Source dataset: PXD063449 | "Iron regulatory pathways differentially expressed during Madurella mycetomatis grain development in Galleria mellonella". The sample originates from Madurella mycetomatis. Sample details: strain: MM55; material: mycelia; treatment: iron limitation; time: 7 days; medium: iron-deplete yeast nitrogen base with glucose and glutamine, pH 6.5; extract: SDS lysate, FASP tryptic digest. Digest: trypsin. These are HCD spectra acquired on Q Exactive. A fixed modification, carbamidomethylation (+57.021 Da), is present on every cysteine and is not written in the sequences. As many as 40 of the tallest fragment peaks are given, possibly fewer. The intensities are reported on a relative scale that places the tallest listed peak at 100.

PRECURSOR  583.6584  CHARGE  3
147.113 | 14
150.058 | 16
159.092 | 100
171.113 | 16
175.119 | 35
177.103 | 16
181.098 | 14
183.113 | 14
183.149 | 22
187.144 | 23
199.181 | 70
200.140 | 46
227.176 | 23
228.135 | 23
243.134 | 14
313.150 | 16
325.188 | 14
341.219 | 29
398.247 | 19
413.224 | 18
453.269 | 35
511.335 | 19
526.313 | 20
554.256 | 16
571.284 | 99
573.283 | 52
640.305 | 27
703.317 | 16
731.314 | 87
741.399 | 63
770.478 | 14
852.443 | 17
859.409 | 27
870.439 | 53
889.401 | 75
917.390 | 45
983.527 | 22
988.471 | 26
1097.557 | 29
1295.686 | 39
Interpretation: IINLPTNLESQITHR 0.99
PTMs: none
Formula: C76H129N23O24
Calculated monoisotopic mass: 1747.9581 Da
Taxon: Madurella mycetomatis
Measured neutral mass: 1747.953 Da
Order not fixed by the main ion series: P5-T6, S10-Q11, T13-H14
Matched peaks: 175.119 = y1 | 199.181 = a2 | 227.176 = b2 | 313.150 = internal PTN | 325.188 = internal NLP | 341.219 = b3 | 413.224 = y3 | 526.313 = y4 | 741.399 = y6 | 852.443 = y7-H2O | 870.439 = y7 | 983.527 = y8 | 1097.557 = y9 | 1295.686 = y11